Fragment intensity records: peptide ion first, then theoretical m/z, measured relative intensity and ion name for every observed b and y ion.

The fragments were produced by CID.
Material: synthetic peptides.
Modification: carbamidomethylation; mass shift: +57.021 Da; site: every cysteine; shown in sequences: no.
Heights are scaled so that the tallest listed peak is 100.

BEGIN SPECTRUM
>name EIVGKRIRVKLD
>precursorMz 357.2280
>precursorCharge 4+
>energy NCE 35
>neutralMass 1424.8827
* 134.045, 3 y1
* 188.116, 1 y3++
* 210.803, 1 y5+++
* 228.478, 1 b6+++
* 237.650, 1 y4++
* 243.134, 1 b2
* 247.129, 1 y2
* 248.497, 1 y6+++
* 264.163, 1 b5++
* 266.173, 1 b7+++
* 300.531, 1 y7+++
* 315.700, 1 y5++
* 318.207, 2 b8+++
* 343.229, 2 y8+++
* 372.242, 1 y6++
* 393.928, 1 b10+++
* 395.259, 100 y10+++
* 398.756, 2 b7++
* 399.224, 1 b4
* 431.622, 31 b11+++
* 450.293, 1 y7++
* 474.292, 1 y4
* 476.806, 3 b8++
* 526.340, 2 b9++
* 527.319, 1 b5
* 542.851, 1 y9++
* 590.388, 1 b10++
* 630.393, 1 y5
* 743.477, 1 y6
END SPECTRUM

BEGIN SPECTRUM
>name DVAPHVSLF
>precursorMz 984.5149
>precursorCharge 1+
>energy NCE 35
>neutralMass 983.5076
* 279.170, 1 y2
* 286.140, 1 b3
* 366.202, 1 y3
* 465.271, 2 y4
* 520.251, 25 b5
* 602.330, 12 y5
* 619.320, 85 b6
* 699.382, 100 y6
* 706.352, 34 b7
* 770.420, 20 y7
* 819.436, 74 b8
* 869.488, 17 y8
END SPECTRUM

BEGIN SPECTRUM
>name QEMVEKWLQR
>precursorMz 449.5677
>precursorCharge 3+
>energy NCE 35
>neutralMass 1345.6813
* 175.119, 2 y1
* 208.634, 2 y3++
* 258.108, 4 b2
* 301.674, 14 y4++
* 303.178, 19 y2
* 365.722, 31 y5++
* 373.181, 4 b6++
* 389.149, 1 b3
* 416.262, 17 y3
* 430.243, 100 y6++
* 479.777, 48 y7++
* 488.217, 1 b4
* 522.763, 1 b8++
* 545.297, 34 y8++
* 586.792, 1 b9++
* 602.341, 12 y4
* 609.819, 5 y9++
* 617.260, 3 b5
* 730.436, 1 y5
* 745.355, 2 b6
* 859.478, 1 y6
END SPECTRUM

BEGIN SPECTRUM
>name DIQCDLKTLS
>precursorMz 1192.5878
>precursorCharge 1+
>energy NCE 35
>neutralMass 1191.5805
* 357.177, 2 b3
* 448.277, 5 y4
* 517.208, 7 b4
* 561.361, 5 y5
* 632.234, 14 b5
* 676.388, 2 y6
* 745.319, 42 b6
* 836.418, 4 y7
* 873.413, 10 b7
* 964.477, 3 y8
* 974.461, 62 b8
* 1077.561, 13 y9
* 1087.545, 100 b9
END SPECTRUM

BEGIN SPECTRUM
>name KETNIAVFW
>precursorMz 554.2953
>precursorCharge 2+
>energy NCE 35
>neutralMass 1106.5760
* 205.097, 17 y1
* 237.121, 1 b4++
* 258.145, 1 b2
* 329.182, 1 b6++
* 352.166, 88 y2
* 359.193, 1 b3
* 378.716, 2 b7++
* 451.234, 6 y3
* 452.250, 7 b8++
* 473.235, 1 b4
* 522.271, 21 y4
* 586.320, 21 b5
* 635.355, 3 y5
* 657.357, 10 b6
* 749.398, 1 y6
* 756.425, 100 b7
* 850.446, 1 y7
* 903.493, 47 b8
* 979.488, 1 y8
END SPECTRUM

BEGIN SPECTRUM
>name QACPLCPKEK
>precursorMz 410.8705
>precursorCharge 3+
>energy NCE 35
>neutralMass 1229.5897
* 147.113, 2 y1
* 200.103, 3 b2
* 251.155, 2 y4++
* 331.171, 4 y5++
* 360.134, 1 b3
* 387.713, 5 y6++
* 404.250, 7 y3
* 436.239, 100 y7++
* 457.186, 1 b4
* 478.228, 1 b8++
* 501.303, 11 y4
* 516.254, 14 y8++
* 542.749, 5 b9++
* 551.773, 3 y9++
* 570.270, 1 b5
* 661.334, 4 y5
* 730.301, 1 b6
* 774.418, 1 y6
* 827.354, 1 b7
* 871.471, 1 y7
* 955.449, 1 b8
END SPECTRUM

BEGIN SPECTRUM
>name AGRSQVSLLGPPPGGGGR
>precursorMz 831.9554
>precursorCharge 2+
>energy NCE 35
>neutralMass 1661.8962
* 285.167, 7 b3
* 289.162, 2 y3
* 346.183, 3 y4
* 372.199, 6 b4
* 376.196, 1 y9++
* 403.205, 4 y5
* 485.277, 2 b10++
* 489.280, 3 y11++
* 500.258, 19 y6
* 582.330, 9 y13++
* 597.310, 21 y7
* 599.326, 14 b6
* 646.359, 4 y14++
* 659.367, 3 b14++
* 686.358, 14 b7
* 694.363, 72 y8
* 716.389, 5 b16++
* 751.385, 100 y9
* 767.926, 30 y16++
* 796.437, 17 y17++
* 799.442, 68 b8
* 864.469, 46 y10
* 912.526, 56 b9
* 969.548, 79 b10
* 977.553, 24 y11
* 1064.585, 63 y12
* 1066.600, 24 b11
* 1163.653, 36 y13
* 1260.706, 2 b13
* 1291.712, 11 y14
* 1317.727, 7 b14
* 1374.749, 6 b15
* 1378.744, 32 y15
* 1431.770, 3 b16
* 1488.792, 15 b17
* 1534.845, 3 y16
END SPECTRUM

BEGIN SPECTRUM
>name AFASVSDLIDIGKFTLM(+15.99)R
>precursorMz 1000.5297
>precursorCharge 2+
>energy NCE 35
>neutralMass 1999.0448
* 290.150, 1 b3
* 322.154, 1 y2
* 377.182, 4 b4
* 435.238, 3 y3
* 476.250, 8 b5
* 536.286, 14 y4
* 548.795, 2 y9++
* 563.282, 3 b6
* 605.337, 5 y10++
* 659.356, 5 b13++
* 661.879, 12 y11++
* 678.309, 10 b7
* 683.354, 29 y5
* 719.392, 8 y12++
* 762.908, 24 y13++
* 783.414, 4 b15++
* 791.393, 18 b8
* 811.449, 19 y6
* 812.442, 19 y14++
* 839.956, 3 b16++
* 855.958, 26 y15++
* 868.471, 97 y7
* 904.477, 15 b9
* 965.011, 10 y17++
* 981.555, 100 y8
* 1019.504, 28 b10
* 1096.582, 92 y9
* 1132.589, 15 b11
* 1189.610, 4 b12
* 1209.666, 53 y10
* 1317.705, 7 b13
* 1322.750, 43 y11
* 1437.777, 20 y12
* 1464.773, 14 b14
* 1524.809, 40 y13
* 1565.821, 3 b15
* 1623.877, 3 y14
* 1678.905, 5 b16
* 1710.909, 2 y15
* 1781.947, 1 y16
* 1825.940, 8 b17
END SPECTRUM

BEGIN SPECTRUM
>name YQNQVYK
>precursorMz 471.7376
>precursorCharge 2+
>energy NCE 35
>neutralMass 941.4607
* 147.113, 5 y1
* 269.155, 1 y4++
* 292.129, 37 b2
* 310.176, 17 y2
* 326.177, 1 y5++
* 390.206, 4 y6++
* 406.172, 2 b3
* 409.245, 5 y3
* 534.231, 3 b4
* 537.303, 5 y4
* 633.299, 8 b5
* 651.346, 100 y5
* 779.405, 13 y6
* 796.362, 7 b6
END SPECTRUM

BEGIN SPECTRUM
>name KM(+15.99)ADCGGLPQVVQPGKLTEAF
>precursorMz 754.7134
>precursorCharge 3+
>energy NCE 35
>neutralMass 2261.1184
* 237.123, 4 y2
* 276.138, 1 b2
* 340.131, 1 b6++
* 347.175, 1 b3
* 366.166, 3 y3
* 383.211, 1 y7++
* 425.183, 4 b8++
* 431.737, 3 y8++
* 462.202, 2 b4
* 467.214, 4 y4
* 495.766, 2 y9++
* 537.739, 5 b10++
* 545.301, 3 y10++
* 580.298, 6 y5
* 587.273, 28 b11++
* 594.835, 4 y11++
* 622.232, 8 b5
* 636.807, 26 b12++
* 658.864, 4 y12++
* 679.254, 7 b6
* 700.837, 100 b13++
* 707.390, 21 y13++
* 708.393, 10 y6
* 736.275, 16 b7
* 749.363, 1 b14++
* 765.414, 3 y7
* 777.874, 4 b15++
* 792.443, 1 y15++
* 820.954, 2 y16++
* 841.921, 6 b16++
* 849.359, 24 b8
* 862.467, 57 y8
* 898.463, 19 b17++
* 946.412, 16 b9
* 948.987, 16 b18++
* 958.483, 2 y18++
* 990.525, 20 y9
* 1013.508, 67 b19++
* 1049.027, 59 b20++
* 1067.519, 53 y20++
* 1074.471, 5 b10
* 1089.594, 8 y10
* 1173.539, 4 b11
* 1188.662, 1 y11
* 1272.608, 4 b12
* 1316.721, 1 y12
* 1400.666, 2 b13
* 1413.774, 1 y13
* 1554.740, 1 b15
* 1640.901, 1 y16
END SPECTRUM

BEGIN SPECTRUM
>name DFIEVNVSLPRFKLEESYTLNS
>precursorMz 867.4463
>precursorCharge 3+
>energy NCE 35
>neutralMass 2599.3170
* 263.103, 2 b2
* 333.177, 3 y3
* 376.187, 6 b3
* 434.225, 4 y4
* 505.229, 8 b4
* 592.296, 5 y10++
* 597.288, 8 y5
* 604.298, 9 b5
* 665.830, 12 y11++
* 684.320, 12 y6
* 709.377, 21 b12++
* 718.341, 12 b6
* 743.880, 16 y12++
* 773.425, 17 b13++
* 792.407, 42 y13++
* 813.362, 31 y7
* 817.409, 21 b7
* 829.967, 58 b14++
* 848.949, 100 y14++
* 892.465, 23 y15++
* 894.488, 9 b15++
* 904.441, 14 b8
* 942.405, 35 y8
* 999.021, 18 y17++
* 1002.525, 10 b17++
* 1017.525, 15 b9
* 1048.555, 23 y18++
* 1055.489, 7 y9
* 1084.057, 13 b18++
* 1113.076, 21 y19++
* 1114.578, 7 b10
* 1134.581, 21 b19++
* 1169.618, 27 y20++
* 1183.584, 10 y10
* 1191.123, 30 b20++
* 1248.145, 11 b21++
* 1270.679, 5 b11
* 1330.652, 5 y11
* 1417.747, 4 b12
* 1486.754, 2 y12
* 1545.842, 1 b13
END SPECTRUM